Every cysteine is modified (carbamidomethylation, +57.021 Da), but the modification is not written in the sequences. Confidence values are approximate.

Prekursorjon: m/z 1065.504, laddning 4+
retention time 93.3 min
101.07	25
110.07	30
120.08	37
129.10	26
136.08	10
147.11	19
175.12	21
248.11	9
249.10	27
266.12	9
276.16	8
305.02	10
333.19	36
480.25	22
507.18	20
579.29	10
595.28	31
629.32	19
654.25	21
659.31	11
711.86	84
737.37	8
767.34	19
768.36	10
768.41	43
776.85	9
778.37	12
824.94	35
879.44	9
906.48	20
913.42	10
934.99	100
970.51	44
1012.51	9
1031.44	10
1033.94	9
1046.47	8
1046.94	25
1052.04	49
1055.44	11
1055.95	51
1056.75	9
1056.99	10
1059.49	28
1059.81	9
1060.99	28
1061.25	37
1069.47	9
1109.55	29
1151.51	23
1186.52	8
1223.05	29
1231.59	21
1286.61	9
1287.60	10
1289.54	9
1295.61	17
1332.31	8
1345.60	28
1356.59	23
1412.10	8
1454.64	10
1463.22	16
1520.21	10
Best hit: QHEEFIWLHDSFVENEDYAGYIIPPAPPRPDFDASR selected as M+1
Certainty: 0.80
Alternative assignments: QHEEFIWLHDSFVEN(deam)EDYAGYIIPPAPPRPDFDASR [0.10]
Deamidation and a 13C precursor both add about 1 Da.
Protein's organism: Homo sapiens
Marked peaks under the best match: 175.12 y1, 333.19 y3, 595.28 y5, 579.29 y10²⁺, 711.86 y13²⁺, 768.41 y14²⁺, 824.94 y15²⁺, 906.48 y16²⁺, 934.99 y17²⁺, 970.51 y18²⁺, 1052.04 y19²⁺, 1109.55 y20²⁺, 1295.61 y23²⁺, 266.12 b2, 1286.61 y23-H2O²⁺, 248.11 b2-H2O, 249.10 b2-NH3, 507.18 b4-NH3, 654.25 b5-NH3, 767.34 b6-NH3, 659.31 b10-H2O²⁺, 776.85 b12-NH3²⁺, 1069.47 b17-H2O²⁺, 1186.52 b19-H2O²⁺, 101.07 a1, 1060.99 precursor-NH3⁴⁺, 110.07 immonium H, 120.08 immonium F, 136.08 immonium Y

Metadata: Material from Homo sapiens was analysed. Recorded for this sample: material: kidney tissue; method: LC-MS/MS, Q Exactive HF. Cleavage enzyme: trypsin. Fragmentation was carried out by HCD.